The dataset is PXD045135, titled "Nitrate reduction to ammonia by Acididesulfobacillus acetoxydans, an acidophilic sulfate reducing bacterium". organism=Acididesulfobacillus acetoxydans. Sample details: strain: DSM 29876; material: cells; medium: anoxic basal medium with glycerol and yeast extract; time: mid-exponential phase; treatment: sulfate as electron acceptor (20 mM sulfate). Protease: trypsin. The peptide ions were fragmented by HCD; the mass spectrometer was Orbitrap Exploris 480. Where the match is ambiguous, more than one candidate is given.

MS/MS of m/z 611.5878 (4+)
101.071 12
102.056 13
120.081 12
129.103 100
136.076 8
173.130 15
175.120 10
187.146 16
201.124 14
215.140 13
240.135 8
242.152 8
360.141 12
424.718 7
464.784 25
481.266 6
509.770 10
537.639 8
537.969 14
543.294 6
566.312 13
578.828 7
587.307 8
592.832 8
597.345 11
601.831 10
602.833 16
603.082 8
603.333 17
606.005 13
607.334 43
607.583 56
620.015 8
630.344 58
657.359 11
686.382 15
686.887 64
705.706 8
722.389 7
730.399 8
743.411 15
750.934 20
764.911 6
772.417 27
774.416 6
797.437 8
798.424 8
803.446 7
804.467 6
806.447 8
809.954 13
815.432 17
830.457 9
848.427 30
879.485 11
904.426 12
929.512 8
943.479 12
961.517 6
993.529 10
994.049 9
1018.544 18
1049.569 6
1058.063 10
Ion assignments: 360.141 (y3), 848.427 (y7), 424.718 (y7++), 961.517 (y8), 481.266 (y8++), 1018.544 (y9), 509.770 (y9++), 566.312 (y10++), 601.831 (y11++), 630.344 (y12++), 686.887 (y13++), 750.934 (y14++), 879.485 (y16++), 993.529 (y18++), 1058.063 (y19++), 705.706 (y19+++), 743.411 (y20+++), 772.417 (y21+++), 587.307 (b5), 686.382 (b6), 815.432 (b7), 943.479 (b8), 592.832 (b10++), 806.447 (y15-NH3++), 607.334 (precursor-NH3++++), 173.130 (int(SL-CO)), 201.124 (int(SL)), 242.152 (int(LGA)), 101.071 (Q immonium), 102.056 (E immonium), 120.081 (F immonium), 607.583 (precursor-NH3++++ iso1)
Assignment: KSLEEVEQKLGALGLGFRKPED
P(correct): 99%
Chemical formula: C108H179N29O35
Monoisotopic mass: 2442.3118 Da
Error: +4.2 ppm
Share of listed intensity explained: 58%
Residues the ladder does not order: G16-K19, P20-D22